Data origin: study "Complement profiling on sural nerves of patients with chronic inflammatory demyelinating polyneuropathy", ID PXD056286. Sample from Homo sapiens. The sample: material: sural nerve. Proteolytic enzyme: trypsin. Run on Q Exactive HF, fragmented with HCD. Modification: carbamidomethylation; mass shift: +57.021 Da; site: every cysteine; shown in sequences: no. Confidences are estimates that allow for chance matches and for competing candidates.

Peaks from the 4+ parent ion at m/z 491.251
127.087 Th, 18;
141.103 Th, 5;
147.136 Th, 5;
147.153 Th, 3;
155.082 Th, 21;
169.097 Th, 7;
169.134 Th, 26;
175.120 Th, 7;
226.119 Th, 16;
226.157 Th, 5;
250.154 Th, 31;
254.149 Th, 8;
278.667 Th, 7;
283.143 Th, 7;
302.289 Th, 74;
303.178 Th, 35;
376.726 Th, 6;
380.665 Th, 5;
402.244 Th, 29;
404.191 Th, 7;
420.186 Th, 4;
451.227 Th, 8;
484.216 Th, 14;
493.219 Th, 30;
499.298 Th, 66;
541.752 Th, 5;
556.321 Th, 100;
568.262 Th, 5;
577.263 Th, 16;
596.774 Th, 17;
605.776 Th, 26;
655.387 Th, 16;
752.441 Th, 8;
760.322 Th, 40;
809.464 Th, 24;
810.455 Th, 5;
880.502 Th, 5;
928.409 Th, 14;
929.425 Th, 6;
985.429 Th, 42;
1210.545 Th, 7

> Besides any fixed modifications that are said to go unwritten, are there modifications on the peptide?
No, none to report.

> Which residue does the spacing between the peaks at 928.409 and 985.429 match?
The residue mass of glycine (G) is 57.021, which matches the gap of 57.020.

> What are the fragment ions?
{"y1 +R": 175.12, "y3 +GA": 303.18, "y4 +V": 402.24, "y5 +P": 499.30, "y5++": 250.15, "y6 +G": 556.32, "y6++": 278.67, "y7 +V": 655.39, "y8 +P": 752.44, "y8++": 376.73, "y9 +G": 809.46, "y10 +A": 880.50, "b8": 760.32, "b8++": 380.67, "b10 +PA": 928.41, "b11 +G": 985.43, "b11++": 493.22, "b12++ +P": 541.75, "b13++ +A": 577.26, "b14 +G": 1210.55, "b14++": 605.78, "b9-H2O++": 420.19, "b11-H2O++": 484.22, "b13-H2O++": 568.26, "b14-H2O++": 596.77, "internal-GP-CO": 127.09, "internal-PA-CO": 141.10, "internal-GP": 155.08, "internal-PA": 169.10, "internal-GPA": 226.12, "internal-GPV": 254.15, "internal-PAGPAG": 451.23}

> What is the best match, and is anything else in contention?
SGDRGETGPAGPAGPVGPVGAR
Match probability: 0.99